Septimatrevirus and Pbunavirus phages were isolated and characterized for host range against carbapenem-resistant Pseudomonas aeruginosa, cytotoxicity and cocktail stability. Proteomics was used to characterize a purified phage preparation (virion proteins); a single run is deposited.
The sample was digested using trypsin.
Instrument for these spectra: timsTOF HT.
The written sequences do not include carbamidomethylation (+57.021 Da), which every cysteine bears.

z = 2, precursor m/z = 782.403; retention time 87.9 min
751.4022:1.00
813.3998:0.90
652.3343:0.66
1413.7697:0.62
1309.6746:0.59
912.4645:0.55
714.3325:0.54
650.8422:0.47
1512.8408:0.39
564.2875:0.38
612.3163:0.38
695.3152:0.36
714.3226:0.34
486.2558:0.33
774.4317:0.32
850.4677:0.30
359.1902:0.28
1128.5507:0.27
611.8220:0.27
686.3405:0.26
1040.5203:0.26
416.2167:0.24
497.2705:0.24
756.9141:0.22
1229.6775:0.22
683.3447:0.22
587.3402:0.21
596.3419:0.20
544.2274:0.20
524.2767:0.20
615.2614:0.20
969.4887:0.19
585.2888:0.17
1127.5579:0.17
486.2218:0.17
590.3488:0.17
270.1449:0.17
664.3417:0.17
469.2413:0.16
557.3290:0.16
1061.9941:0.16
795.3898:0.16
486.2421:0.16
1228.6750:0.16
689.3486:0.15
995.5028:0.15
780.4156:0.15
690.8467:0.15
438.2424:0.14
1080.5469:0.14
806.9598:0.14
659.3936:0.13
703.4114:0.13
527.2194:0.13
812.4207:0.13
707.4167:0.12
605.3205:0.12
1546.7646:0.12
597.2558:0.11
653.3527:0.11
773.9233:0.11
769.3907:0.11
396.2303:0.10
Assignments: 524.2767: y5, 652.3343: y7 +GA, 751.4022: y8 +V, 850.4677: y9 +V, 544.2274: b5, 714.3325: b7 +GL, 813.3998: b8 +V, 912.4645: b9 +V, 969.4887: b10 +G, 1040.5203: b11 +A, 1127.5579: b12 +S, 795.3898: b8-H2O, 1309.6746: b14-H2O, 686.3405: a7, 359.1902: ASLS internal
Shortlist:
1) VEGEEGLVVGASLSAF | 90%
Modifications: none
Calculated monoisotopic mass: 1562.7828 Da
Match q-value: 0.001
Precursor neutral mass: 1562.791 Da
Residues the ladder does not order: V1-E5, G6-L7, L13-F16